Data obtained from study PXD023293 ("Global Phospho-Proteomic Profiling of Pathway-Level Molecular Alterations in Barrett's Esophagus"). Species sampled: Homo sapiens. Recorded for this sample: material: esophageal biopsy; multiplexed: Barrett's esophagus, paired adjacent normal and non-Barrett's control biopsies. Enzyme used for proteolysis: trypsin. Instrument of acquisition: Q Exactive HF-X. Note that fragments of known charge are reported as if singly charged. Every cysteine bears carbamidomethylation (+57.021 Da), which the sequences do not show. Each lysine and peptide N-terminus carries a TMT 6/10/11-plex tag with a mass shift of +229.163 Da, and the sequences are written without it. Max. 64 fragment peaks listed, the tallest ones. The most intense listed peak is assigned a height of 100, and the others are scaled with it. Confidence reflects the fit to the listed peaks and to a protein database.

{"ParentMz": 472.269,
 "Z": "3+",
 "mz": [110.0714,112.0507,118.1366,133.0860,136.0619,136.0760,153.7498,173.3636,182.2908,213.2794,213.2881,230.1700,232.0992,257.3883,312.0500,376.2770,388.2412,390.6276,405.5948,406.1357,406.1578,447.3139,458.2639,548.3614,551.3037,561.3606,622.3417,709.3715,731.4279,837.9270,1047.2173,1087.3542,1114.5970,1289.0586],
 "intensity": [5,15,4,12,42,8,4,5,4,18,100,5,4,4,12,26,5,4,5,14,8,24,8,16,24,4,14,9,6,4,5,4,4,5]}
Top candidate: SAYASGTTAK
Certainty: very high, 99%
Modified residues: only the fixed ones | Chemical formula: C56[13C]8H105N13[15N]2O20 | Matched intensity: 30% | Backbone bonds with an ion: 7 of 9 | Protein match: Afadin (AFDN, P55196) | Location: 1187-1196 | Species: Homo sapiens | Neutral mass: 1413.785 Da | Order not fixed by the main ion series: S1-A2, G6-T7
Explained peaks: immonium Y at 136.0760, cleaved tag at 230.1700, y1 at 376.2770, b2 at 388.2412, y2 at 447.3139, y3 at 548.3614, b3 at 551.3037, b4 at 622.3417, b5 at 709.3715